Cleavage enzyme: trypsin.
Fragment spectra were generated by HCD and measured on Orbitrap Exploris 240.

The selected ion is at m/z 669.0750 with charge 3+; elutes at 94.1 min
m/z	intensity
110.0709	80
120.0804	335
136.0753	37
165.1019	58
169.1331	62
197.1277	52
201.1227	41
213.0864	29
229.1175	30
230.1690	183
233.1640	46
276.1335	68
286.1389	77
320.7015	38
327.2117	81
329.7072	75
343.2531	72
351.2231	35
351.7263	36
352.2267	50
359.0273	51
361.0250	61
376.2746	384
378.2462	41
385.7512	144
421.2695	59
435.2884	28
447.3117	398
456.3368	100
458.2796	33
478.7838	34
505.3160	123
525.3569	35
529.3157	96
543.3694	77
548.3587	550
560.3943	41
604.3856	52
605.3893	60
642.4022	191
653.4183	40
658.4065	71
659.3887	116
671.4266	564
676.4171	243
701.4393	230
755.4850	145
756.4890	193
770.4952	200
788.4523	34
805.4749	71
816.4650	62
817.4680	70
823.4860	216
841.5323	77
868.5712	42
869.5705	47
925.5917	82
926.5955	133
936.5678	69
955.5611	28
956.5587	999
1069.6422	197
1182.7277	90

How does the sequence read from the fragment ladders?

The neutral mass of the precursor (m/z 669.0750, 3+) is 2004.203 Da.

y ions read from the C-terminal end; the starting point is water plus a proton (19.018):
y1 376.2746: +357.2568 = K(+229.16)
y2 447.3117: +71.0371 = A
y3 548.3587: +101.0470 = T
y4 676.4171: +128.0584 = Q
y5 823.4860: +147.0689 = F
y6 936.5678: +113.0818 = L/I
Subtract the last y ion from the whole peptide (MH+): 1068.64 = an unassigned stretch

b series, read from the N-terminus, starting from a proton (1.007):
b1 343.2531: +342.2458 = L/I with the terminal +229.16
b2 456.3368: +113.0837 = L/I
b3 543.3694: +87.0326 = S
b4 671.4266: +128.0572 = Q
b5 770.4952: +99.0686 = V
b6 841.5323: +71.0371 = A
b7 956.5587: +115.0264 = D
b8 1069.6422: +113.0835 = L/I
b9 1182.7277: +113.0855 = L/I

Peptide matched to the spectrum: (tmt)-LLSQVADILFQTAK(tmt), computed mass 2004.203 Da. The steps do not tell L from I, so the letters chosen there are not shown by the ladders.

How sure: 99%
Identified fragments: imm(F) (120.0804) | internal LS (201.1227) | internal DI (229.1175) | tag ion (230.1690) | internal FQ (276.1335) | internal VAD (286.1389) | y4-18^2 (329.7072) | b1 (343.2531) | y1 (376.2746) | y2 (447.3117) | b2 (456.3368) | b3-18 (525.3569) | b3 (543.3694) | y3 (548.3587) | b4-18 (653.4183) | y4-18 (658.4065) | y4-17 (659.3887) | b4 (671.4266) | y4 (676.4171) | b5 (770.4952) | y5-18 (805.4749) | y5 (823.4860) | b6 (841.5323) | y6 (936.5678) | b7 (956.5587) | b8 (1069.6422) | b9 (1182.7277)